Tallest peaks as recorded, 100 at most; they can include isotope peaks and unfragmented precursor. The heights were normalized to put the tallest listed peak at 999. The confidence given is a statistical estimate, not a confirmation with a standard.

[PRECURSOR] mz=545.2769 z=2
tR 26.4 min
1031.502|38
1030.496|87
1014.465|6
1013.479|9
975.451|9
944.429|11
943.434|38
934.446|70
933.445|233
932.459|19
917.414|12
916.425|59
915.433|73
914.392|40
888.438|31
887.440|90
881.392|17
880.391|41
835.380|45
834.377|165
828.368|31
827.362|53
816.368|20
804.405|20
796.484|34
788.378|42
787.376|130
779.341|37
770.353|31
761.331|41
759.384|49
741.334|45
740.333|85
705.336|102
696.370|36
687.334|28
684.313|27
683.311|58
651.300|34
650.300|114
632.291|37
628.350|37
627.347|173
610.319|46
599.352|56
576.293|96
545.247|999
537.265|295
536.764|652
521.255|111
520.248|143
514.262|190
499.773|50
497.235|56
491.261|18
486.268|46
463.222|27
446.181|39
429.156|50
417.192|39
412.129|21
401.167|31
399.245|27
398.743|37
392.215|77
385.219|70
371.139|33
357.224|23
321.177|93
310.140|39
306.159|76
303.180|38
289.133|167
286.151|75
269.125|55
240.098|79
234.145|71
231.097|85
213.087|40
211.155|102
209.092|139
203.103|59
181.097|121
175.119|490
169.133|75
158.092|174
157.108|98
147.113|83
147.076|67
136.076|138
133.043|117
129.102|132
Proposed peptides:
  RVEELC[Carbamidomethyl]QR (very high)
Modified residues: carbamidomethylation on C6; Chemical formula: C43H76N16O15S; Calculated monoisotopic mass: 1088.5397 Da; Error: -0.4 ppm; Explained intensity: 48%; Cleavages seen: 7 of 7; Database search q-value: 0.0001; From protein: E3 ubiquitin-protein ligase BRE1B (RNF40, O75150); Protein positions: 205-212; Organism: Homo sapiens; Measured neutral mass: 1088.539 Da; Order not shown by the fragments: none
Peak labels: y1 (175.119), y2 (303.180), y4 (576.293), y5 (705.336), y6 (834.377), y7 (933.445), b3 (385.219), b4 (514.262), b5 (627.347), b6 (787.376), b7 (915.433), y1-H2O (157.108), y1-NH3 (158.092), y2-NH3 (286.151), y3-NH3 (446.181), y6-H2O (816.368), y7-NH3 (916.425), b4-NH3 (497.235), b5-NH3 (610.319), b6-NH3 (770.353), a3 (357.224), a4 (486.268), a5 (599.352), a6 (759.384), a7 (887.440), precursor-NH3++ (536.764), imm. C(cam) (133.043), precursor-NH3++ M+1 (537.265), b5 M+1 (628.350), b6 M+1 (788.378), y6 M+1 (835.380), a7 M+1 (888.438), y7 M+1 (934.446)

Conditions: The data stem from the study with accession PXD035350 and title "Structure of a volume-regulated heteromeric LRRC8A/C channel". Organisms in this study: Homo sapiens and Mus musculus. Digestion enzyme: trypsin. These spectra were measured on Orbitrap Exploris 480.